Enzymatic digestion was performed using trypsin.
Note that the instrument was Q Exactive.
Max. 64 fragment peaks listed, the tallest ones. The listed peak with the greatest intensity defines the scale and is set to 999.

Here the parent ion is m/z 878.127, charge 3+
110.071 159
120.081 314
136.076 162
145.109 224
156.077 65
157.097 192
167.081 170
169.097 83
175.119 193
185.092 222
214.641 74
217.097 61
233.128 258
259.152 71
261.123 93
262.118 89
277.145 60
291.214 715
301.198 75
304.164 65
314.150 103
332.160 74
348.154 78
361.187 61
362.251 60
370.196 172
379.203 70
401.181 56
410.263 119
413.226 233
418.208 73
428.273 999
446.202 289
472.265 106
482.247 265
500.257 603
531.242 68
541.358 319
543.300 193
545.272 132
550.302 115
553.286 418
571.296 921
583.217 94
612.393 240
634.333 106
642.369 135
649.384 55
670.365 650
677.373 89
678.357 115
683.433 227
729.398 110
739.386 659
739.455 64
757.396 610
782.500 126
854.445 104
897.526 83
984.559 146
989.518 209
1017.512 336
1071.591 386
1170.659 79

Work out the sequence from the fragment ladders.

Neutral mass 2631.359 Da (precursor m/z 878.127, 3+).

In the y series, reading runs from the C-terminus and begins at water plus a proton (19.018):
y1 291.214: +272.196 = K(+144.10)
y2 428.273: +137.059 = H
y3 541.358: +113.085 = L/I
y4 612.393: +71.035 = A
y5 683.433: +71.040 = A
y6 782.500: +99.067 = V
y7 897.526: +115.026 = D
y8 984.559: +87.033 = S
y9 1071.591: +87.032 = S
y10 1170.659: +99.068 = V
End of the y ladder to MH+: 1461.71 = residues left unassigned

Here is the b series, read from the N-terminus and starting from a proton (1.007):
b? 259.152: +258.145 = tentatively N, or G + G, after taking off the terminal +144.10
b? 413.226: +154.074 = a mass that would fit G + P
b? 500.257: +87.031 = S
b? 571.296: +71.039 = A
b? 670.365: +99.069 = V
b? 757.396: +87.031 = S
b? 854.445: +97.049 = P
b? 1017.512: +163.067 = Y

Joining the ladders at b 1017.512 and y 1170.659: 445.20 = residues left unassigned

Partial sequence: <258.145><154.074>SAVSPY<445.20>VSSDVAALHK(itraq4). Read L as L or I.

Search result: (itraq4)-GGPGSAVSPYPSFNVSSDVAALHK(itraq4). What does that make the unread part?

(itraq4)-GG weighs 258.145, for the gap of 258.145.
PG weighs 154.074, for the gap of 154.074.
PSFN weighs 445.196, for the gap of 445.20.
The whole peptide comes to 2631.354 Da, against 2631.359 measured.

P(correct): 99%
Fragment assignments:
mz,ion
110.071,imm(H)
120.081,imm(F)
136.076,imm(Y)
145.109,tag ion
157.097,internal SP-28
167.081,internal SP-18
185.092,internal SP
214.641,y2^2
233.128,internal PY-28
259.152,b2
261.123,internal PY
262.118,internal FN
291.214,y1
314.150,internal PSF-18
332.160,internal PSF
348.154,internal SPY
361.187,internal FNV
410.263,y2-18
413.226,b4
428.273,y2
446.202,internal PSFN
472.265,a5
482.247,b5-18
500.257,b5
541.358,y3
543.300,a6
545.272,internal PSFNV
553.286,b6-18
571.296,b6
612.393,y4
642.369,a7
670.365,b7
683.433,y5
729.398,a8
739.386,b8-18
757.396,b8
782.500,y6
854.445,b9
897.526,y7
984.559,y8
989.518,a10
1017.512,b10
1071.591,y9
1170.659,y10